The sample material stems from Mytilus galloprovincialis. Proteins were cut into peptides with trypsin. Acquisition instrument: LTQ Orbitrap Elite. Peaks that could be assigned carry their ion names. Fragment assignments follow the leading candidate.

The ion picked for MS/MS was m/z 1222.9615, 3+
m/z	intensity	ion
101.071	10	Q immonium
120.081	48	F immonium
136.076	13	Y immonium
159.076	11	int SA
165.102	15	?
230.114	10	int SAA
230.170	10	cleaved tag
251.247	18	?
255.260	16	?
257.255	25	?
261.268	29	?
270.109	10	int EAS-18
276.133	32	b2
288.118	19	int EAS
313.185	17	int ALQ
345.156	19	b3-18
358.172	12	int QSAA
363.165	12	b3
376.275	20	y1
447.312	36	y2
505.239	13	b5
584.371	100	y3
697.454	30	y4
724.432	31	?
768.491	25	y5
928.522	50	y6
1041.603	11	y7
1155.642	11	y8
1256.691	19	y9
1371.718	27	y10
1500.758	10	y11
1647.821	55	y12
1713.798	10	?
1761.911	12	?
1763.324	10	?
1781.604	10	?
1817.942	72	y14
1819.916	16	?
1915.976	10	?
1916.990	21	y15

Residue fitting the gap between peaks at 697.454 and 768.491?
A residue mass of 71.037, that of alanine (A), matches the observed gap of 71.037.

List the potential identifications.
FQSAAIGALQEASEAYLVGLFEDTNLC[+57.0215]AIHAK[+229.1629] [99%]

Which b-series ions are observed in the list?
b2, b3 and b5.

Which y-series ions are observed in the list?
y1, y2, y3, y4, y5, y6, y7, y8, y9, y10, y11, y12, y14 and y15.

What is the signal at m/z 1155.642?
The signal at m/z 1155.642 corresponds to y8, namely the last 8 residues (NLCAIHAK), charge 1+.

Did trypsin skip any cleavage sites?
No.